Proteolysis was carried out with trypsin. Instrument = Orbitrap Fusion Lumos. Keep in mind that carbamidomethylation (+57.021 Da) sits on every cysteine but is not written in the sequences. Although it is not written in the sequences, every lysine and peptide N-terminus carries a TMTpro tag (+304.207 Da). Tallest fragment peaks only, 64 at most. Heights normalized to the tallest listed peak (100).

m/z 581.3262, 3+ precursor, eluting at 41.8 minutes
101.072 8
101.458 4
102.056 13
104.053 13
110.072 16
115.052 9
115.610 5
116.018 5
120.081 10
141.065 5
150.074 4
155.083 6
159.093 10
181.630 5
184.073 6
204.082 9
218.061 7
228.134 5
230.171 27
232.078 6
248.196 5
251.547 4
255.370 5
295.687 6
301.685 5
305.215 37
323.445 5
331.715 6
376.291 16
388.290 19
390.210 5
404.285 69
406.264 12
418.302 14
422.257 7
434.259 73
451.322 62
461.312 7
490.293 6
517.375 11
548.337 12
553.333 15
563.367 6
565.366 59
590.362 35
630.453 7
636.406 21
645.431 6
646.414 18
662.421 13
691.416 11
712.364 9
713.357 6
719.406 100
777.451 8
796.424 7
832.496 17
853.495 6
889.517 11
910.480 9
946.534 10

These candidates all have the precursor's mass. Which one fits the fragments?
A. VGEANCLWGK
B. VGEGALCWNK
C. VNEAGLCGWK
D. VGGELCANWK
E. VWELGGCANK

Select E (VWELGGCANK).

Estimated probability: 99%
Annotation:
| m/z | ion |
|---|---|
| 719.406 | b3 |
| 404.285 | b1 |
| 451.322 | y1 |
| 565.366 | y2 |
| 305.215 | tag ion |
| 590.362 | b2 |
| 636.406 | y3 |
| 832.496 | b4 |
| 376.291 | a1 |
| 102.056 | imm(E) |
| 548.337 | y2-NH3 |
| 889.517 | b5 |
| 691.416 | a3 |
| 946.534 | b6 |
| 159.093 | imm(W) |
| 910.480 | y6 |
| 204.082 | CA-CO internal |
| 115.052 | GG internal |
| 796.424 | y4 |
| 218.061 | GC internal |
| 232.078 | CA internal |
| 390.210 | y4-NH3²⁺ |
| 228.134 | LGG internal |